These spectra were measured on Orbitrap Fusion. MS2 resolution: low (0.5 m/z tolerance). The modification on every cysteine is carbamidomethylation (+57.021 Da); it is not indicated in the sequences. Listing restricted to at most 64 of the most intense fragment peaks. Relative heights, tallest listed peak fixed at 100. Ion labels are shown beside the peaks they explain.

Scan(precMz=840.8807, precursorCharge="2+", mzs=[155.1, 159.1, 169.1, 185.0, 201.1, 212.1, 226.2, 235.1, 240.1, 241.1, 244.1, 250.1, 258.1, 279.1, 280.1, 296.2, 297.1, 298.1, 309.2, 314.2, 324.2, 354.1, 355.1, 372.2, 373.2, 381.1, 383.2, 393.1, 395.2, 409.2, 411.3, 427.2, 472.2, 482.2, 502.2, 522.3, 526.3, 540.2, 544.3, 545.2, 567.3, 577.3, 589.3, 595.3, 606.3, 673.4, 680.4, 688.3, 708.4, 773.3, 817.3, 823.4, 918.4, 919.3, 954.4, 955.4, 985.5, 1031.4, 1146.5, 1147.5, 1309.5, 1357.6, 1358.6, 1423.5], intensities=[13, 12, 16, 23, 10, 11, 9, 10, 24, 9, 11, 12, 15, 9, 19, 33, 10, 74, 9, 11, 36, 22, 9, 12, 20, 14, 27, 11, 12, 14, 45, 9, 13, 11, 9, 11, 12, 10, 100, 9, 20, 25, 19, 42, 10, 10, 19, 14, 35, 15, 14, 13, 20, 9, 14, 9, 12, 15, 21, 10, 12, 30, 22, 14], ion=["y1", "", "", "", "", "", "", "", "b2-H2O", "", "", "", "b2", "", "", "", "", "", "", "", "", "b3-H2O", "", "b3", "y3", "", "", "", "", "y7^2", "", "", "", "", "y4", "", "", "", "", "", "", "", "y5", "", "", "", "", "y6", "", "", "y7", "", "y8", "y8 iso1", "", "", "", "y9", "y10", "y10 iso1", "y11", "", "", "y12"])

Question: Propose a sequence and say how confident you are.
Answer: EQNYDLTEVSESMK(+8.01) (confident, 99%)

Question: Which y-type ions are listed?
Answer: y1, y3, y4, y5, y6, y7, y8, y9, y10, y11 and y12.

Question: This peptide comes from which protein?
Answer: Protein ecdysoneless homolog (ECD, O95905), residues 445 to 458.

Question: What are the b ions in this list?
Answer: b2 and b3.